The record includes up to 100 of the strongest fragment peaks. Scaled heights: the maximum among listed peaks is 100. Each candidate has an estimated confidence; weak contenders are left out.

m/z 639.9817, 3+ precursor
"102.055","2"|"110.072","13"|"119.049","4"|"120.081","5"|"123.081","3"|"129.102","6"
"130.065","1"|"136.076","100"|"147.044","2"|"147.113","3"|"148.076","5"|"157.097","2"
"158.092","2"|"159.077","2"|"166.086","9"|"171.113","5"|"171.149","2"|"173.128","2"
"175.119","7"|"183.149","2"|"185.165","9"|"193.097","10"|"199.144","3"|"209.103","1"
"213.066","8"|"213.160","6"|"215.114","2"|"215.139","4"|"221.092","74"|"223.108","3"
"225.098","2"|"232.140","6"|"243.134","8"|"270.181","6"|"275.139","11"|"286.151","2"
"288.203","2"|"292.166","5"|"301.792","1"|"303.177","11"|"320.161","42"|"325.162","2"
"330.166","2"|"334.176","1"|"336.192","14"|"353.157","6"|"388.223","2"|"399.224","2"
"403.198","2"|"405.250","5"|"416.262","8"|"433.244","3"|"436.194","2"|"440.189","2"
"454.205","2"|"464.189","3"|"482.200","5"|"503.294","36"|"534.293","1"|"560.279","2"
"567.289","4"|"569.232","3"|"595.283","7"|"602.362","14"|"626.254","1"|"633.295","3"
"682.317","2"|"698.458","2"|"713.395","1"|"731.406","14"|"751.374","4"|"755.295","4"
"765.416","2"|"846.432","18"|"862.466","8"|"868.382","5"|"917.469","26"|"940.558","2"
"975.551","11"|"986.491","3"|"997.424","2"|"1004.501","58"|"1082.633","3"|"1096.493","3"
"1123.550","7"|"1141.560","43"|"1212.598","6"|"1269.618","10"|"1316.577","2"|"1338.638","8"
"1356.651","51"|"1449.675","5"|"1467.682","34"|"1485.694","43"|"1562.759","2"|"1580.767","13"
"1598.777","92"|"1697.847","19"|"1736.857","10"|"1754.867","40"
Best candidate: YGVLESGAHSADEVSLAGR (confident)
Calculated monoisotopic mass: 1916.9228 Da
Error: +0.2 ppm
Intensity explained: 83%
Bond coverage: 18 of 18
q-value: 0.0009
Observed mass: 1916.923 Da
Residues whose order the peaks leave open: none
Marked peaks:
ion	m/z
immonium E	102.055
immonium H	110.072
GV-CO internal	129.102
immonium Y	136.076
GV internal	157.097
y1-NH3	158.092
SA internal	159.077
y1	175.119
VL-CO internal	185.165
a2	193.097
AH internal	209.103
VL internal	213.160
y2-NH3	215.114
LE-CO internal	215.139
b2	221.092
HS internal	225.098
y2	232.140
LE internal	243.134
GVL internal	270.181
y3-NH3	286.151
a3	292.166
y3	303.177
b3	320.161
LES internal	330.166
SGAH internal	353.157
GVLE internal	399.224
a4	405.250
y4	416.262
b4	433.244
y5	503.294
y6	602.362
y7-H2O	713.395
y7	731.406
y8	846.432
y9	917.469
y10-H2O	986.491
y10	1004.501
y11-H2O	1123.550
y11	1141.560
y12	1212.598
y13	1269.618
b13	1316.577
y14-H2O	1338.638
y14	1356.651
y15-H2O	1467.682
y15	1485.694
y16-H2O	1580.767
y16	1598.777
y17	1697.847
y18-H2O	1736.857
y18	1754.867

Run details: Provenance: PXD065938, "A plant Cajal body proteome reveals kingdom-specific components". The sample under study is from Nicotiana benthamiana. Formaldehyde-fixed leaves; FANS then FAPS of CoilinA-GFP particles, ultracentrifugation; or TurboID biotin labelling with streptavidin enrichment. SDS-PAGE in-gel digestion, C18 StageTips; nanoLC-MS/MS on Exploris 480 (top20 HCD) or Q Exactive HF (top7). Sample conditions: material: leaf; extract: streptavidin-enriched biotinylated proteins; treatment: biotin labelling; method: Q Exactive HF, top7; pooled peak list. The protease used was trypsin. Fragment m/z values are singly charged equivalents where a charge could be assigned, and as recorded otherwise.